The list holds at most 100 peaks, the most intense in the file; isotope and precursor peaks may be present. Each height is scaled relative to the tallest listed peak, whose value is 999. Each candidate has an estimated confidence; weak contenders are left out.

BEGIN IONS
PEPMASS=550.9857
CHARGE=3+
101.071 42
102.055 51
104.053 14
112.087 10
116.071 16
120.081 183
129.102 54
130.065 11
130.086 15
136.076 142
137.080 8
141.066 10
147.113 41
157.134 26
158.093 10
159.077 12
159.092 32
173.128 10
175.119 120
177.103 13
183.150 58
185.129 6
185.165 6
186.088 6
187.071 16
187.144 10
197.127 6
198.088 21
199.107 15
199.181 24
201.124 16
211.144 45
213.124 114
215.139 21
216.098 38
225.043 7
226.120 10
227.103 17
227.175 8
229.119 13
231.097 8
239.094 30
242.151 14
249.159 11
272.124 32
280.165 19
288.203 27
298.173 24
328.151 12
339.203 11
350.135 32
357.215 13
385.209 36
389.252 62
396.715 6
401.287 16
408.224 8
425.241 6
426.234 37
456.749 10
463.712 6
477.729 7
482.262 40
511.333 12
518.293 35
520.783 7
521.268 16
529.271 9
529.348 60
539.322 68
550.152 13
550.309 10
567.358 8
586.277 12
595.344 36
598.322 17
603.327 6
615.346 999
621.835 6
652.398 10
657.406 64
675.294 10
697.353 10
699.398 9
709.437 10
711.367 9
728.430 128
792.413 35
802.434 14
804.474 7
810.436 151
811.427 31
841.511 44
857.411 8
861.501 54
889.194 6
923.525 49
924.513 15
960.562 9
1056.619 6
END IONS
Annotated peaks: 615.346 y5+, 810.436 b8+, 728.430 y6+, 175.119 y1+, 539.322 int. PISQI, 389.252 y3+, 183.150 int. PI-CO, 102.055 imm E, 923.525 b9+, 211.144 int. PI, 841.511 y7+, 101.071 imm Q, 482.262 b5+, 216.098 int. SQ, 426.234 int. PISQ, 595.344 b6+, 385.209 b4+, 518.293 y4+, 272.124 int. N(deam)GV, 288.203 y2+, 199.181 int. IL-CO, 215.139 int. TL, 198.088 int. SQ-H2O, 227.103 int. PE, 598.322 y5-NH3+, 201.124 a2+, 199.107 int. PE-CO, 242.151 int. QI, 229.119 b2+, 357.215 a4+, 328.151 int. PET, 187.144 int. TL-CO, 158.093 y1-NH3+, 112.087 imm R-NH3, 227.175 int. IL, 231.097 int. ET, 197.127 int. VP
Interpretation: IN(deam)GVPISQILPETLR
ID confidence: 98%
PTMs: deamidation on N2 | Molecular formula: C74H127N19O23 | Calculated mass: 1649.9352 Da | Precursor error: +0.0 ppm | Intensity explained: 63% | Bond coverage: 11 of 14 | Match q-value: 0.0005 | Observed mass: 1649.935 Da | Order taken from the database: I1-N2, G3-V4, S7-Q8

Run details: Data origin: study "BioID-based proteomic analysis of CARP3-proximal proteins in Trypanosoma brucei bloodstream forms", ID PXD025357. The sample derives from Trypanosoma brucei. Conditions of this sample: material: cells; time: bloodstream form. The protease used was trypsin. The data come from Q Exactive. Where isotope peaks gave a fragment's charge, it was converted to its singly charged m/z.